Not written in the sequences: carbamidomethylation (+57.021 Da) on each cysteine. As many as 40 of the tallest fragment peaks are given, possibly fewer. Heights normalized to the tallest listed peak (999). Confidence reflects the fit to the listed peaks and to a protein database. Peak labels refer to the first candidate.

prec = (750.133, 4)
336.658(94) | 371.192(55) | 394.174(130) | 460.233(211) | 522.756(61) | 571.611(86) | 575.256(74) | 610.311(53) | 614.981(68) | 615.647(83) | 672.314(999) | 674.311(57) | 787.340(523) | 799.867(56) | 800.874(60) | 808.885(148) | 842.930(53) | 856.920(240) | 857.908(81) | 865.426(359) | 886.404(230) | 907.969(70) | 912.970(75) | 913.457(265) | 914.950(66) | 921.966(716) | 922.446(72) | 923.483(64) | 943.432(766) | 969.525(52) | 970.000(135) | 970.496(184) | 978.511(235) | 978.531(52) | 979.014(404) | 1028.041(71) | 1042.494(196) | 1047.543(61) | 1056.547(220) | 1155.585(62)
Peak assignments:
460.233 → y(4)
575.256 → y(5)
672.314 → y(6)
336.658 → y(6)^2
787.340 → y(7)
394.174 → y(7)^2
886.404 → y(8)
943.432 → y(9)
1042.494 → y(10)
1155.585 → y(11)
808.885 → b(15)^2
865.426 → b(16)^2
921.966 → b(17)^2
614.981 → b(17)^3
978.511 → b(18)^2
1028.041 → b(19)^2
1056.547 → b(20)^2
799.867 → b(15)-H2O^2
856.920 → b(16)-NH3^2
912.970 → b(17)-H2O^2
913.457 → b(17)-NH3^2
970.000 → b(18)-NH3^2
1047.543 → b(20)-H2O^2
371.192 → VGVD internal
970.496 → b(18)-NH3^2 isotope
979.014 → b(18)^2 isotope
Peptide: QQYSQHGGVRPFGSSLLIVGVDPDGMPR
P(correct): 0.90
Modifications: none
Chemical formula: C131H205N39O40S
Monoisotopic mass: 2996.4927 Da
Share of listed intensity explained: 88%
Backbone bonds with an ion: 10 of 27
From protein: Proteasome subunit alpha (NEF87_003031, A0ABY6HTK3)
Residues: 122-149
Species: Candidatus Lokiarchaeum
Neutral mass: 2996.503 Da

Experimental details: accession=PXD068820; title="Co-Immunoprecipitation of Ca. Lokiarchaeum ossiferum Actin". Origin (species): Candidatus Lokiarchaeum ossiferum. Conditions of this sample: material: formaldehyde-crosslinked cell lysate; treatment: IgG beads (control); extract: immunoprecipitation, on-bead digest. The protease here was trypsin. Acquired on timsTOF HT.